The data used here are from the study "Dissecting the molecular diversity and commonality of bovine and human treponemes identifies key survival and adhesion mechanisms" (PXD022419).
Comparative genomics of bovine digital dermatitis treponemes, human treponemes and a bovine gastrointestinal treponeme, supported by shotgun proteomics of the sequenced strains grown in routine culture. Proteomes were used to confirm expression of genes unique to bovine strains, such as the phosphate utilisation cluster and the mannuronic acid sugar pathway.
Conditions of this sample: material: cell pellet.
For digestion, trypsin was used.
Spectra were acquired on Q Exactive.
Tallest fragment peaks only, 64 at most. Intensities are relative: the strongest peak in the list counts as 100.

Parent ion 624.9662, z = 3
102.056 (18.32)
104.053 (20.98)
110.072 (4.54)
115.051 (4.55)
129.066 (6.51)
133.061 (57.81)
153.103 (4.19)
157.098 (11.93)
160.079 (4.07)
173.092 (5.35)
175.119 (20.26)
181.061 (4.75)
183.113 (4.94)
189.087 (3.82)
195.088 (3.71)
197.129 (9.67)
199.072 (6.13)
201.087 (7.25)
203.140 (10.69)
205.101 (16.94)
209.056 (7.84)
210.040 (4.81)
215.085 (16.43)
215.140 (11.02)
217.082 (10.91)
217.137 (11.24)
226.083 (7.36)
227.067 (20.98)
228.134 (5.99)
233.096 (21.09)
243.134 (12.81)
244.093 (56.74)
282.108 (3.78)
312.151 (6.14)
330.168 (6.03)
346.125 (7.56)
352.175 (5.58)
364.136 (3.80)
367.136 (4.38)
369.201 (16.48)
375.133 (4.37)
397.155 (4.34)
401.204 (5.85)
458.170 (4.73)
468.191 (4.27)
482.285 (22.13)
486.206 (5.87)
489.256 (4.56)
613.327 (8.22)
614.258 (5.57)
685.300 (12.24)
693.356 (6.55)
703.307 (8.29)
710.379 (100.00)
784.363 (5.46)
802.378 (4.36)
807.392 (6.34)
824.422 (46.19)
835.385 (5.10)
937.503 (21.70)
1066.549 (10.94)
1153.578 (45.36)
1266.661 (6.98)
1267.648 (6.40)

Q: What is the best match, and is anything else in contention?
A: DQMTMLSEINPMLGHR [near certain, 99%]

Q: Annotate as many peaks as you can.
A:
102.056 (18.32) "immonium E"
104.053 (20.98) "immonium M"
110.072 (4.54) "immonium H"
115.051 (4.55) "unassigned"
129.066 (6.51) "unassigned"
133.061 (57.81) "unassigned"
153.103 (4.19) "unassigned"
157.098 (11.93) "unassigned"
160.079 (4.07) "unassigned"
173.092 (5.35) "unassigned"
175.119 (20.26) "y1"
181.061 (4.75) "unassigned"
183.113 (4.94) "unassigned"
189.087 (3.82) "int(SE-CO)"
195.088 (3.71) "int(GH)"
197.129 (9.67) "unassigned"
199.072 (6.13) "int(SE-H2O)"
201.087 (7.25) "unassigned"
203.140 (10.69) "unassigned"
205.101 (16.94) "int(MT-CO)"
209.056 (7.84) "unassigned"
210.040 (4.81) "unassigned"
215.085 (16.43) "int(MT-H2O)"
215.140 (11.02) "int(EI-CO)"
217.082 (10.91) "int(SE)"
217.137 (11.24) "unassigned"
226.083 (7.36) "b2-H2O"
227.067 (20.98) "b2-NH3"
228.134 (5.99) "int(IN)"
233.096 (21.09) "int(MT)"
243.134 (12.81) "int(EI)"
244.093 (56.74) "b2"
282.108 (3.78) "unassigned"
312.151 (6.14) "unassigned"
330.168 (6.03) "int(LSE)"
346.125 (7.56) "int(MTM-H2O)"
352.175 (5.58) "y3-NH3"
364.136 (3.80) "int(MTM)"
367.136 (4.38) "unassigned"
369.201 (16.48) "y3"
375.133 (4.37) "b3"
397.155 (4.34) "unassigned"
401.204 (5.85) "unassigned"
458.170 (4.73) "b4-H2O"
468.191 (4.27) "unassigned"
482.285 (22.13) "y4"
486.206 (5.87) "unassigned"
489.256 (4.56) "unassigned"
613.327 (8.22) "y5"
614.258 (5.57) "unassigned"
685.300 (12.24) "unassigned"
693.356 (6.55) "y6-NH3"
703.307 (8.29) "unassigned"
710.379 (100.00) "y6"
784.363 (5.46) "unassigned"
802.378 (4.36) "unassigned"
807.392 (6.34) "y7-NH3"
824.422 (46.19) "y7"
835.385 (5.10) "unassigned"
937.503 (21.70) "y8"
1066.549 (10.94) "y9"
1153.578 (45.36) "y10"
1266.661 (6.98) "y11"
1267.648 (6.40) "unassigned"

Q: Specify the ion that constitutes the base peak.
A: Peak at m/z 710.379, assigned y6: the last 6 residues (PMLGHR), charge 1+.